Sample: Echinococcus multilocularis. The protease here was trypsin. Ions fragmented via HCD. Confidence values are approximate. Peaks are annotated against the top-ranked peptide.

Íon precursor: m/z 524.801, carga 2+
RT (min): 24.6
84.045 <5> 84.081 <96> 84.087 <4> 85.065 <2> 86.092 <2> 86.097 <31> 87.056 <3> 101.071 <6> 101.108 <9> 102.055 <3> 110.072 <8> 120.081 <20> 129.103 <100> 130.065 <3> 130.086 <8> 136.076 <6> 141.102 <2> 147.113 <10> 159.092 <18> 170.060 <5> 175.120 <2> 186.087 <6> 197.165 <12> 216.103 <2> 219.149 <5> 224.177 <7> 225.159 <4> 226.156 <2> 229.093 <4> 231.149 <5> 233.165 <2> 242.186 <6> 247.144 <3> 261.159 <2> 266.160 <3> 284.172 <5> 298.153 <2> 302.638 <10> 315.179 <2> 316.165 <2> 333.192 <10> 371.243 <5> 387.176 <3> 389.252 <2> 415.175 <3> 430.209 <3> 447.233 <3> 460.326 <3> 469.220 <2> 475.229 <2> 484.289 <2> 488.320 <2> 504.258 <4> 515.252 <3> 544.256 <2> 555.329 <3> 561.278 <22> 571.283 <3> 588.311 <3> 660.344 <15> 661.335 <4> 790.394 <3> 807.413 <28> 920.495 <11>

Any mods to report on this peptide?
No modifications to list.

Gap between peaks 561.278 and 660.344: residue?
With a residue mass of 99.068, valine (V) matches the gap of 99.066.

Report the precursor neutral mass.
By the relation M = (m/z − 1.00728) × 2, M is 1047.587 Da.

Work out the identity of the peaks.
imm(K-17) 84.081, imm(L/I) 86.097, imm(N) 87.056, a1 101.108, imm(F) 120.081, y1-18 129.103, y1-17 130.086, y1 147.113, imm(W) 159.092, b2-18 224.177, b2-17 225.159, internal GGN 229.093, b2 242.186, y2-18 315.179, y2-17 316.165, y2 333.192, b3-18 371.243, b3 389.252, internal GGNW 415.175, y3-17 430.209, y3 447.233, a4 460.326, b4 488.320, y4 504.258, y5-17 544.256, y5 561.278, y6 660.344, y7-17 790.394, y7 807.413, y8 920.495

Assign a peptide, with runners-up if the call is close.
* KLFVGGNWK (confidence 99%)

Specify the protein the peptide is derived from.
Triosephosphate isomerase (EmuJ_000416400, A0A068XX27), residues 4 to 12.

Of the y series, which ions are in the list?
y1, y2, y3, y4, y5, y6, y7 and y8.

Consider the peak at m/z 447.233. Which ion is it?
The identity of the m/z 447.233 peak is y3: the last 3 residues (NWK), charge 1+.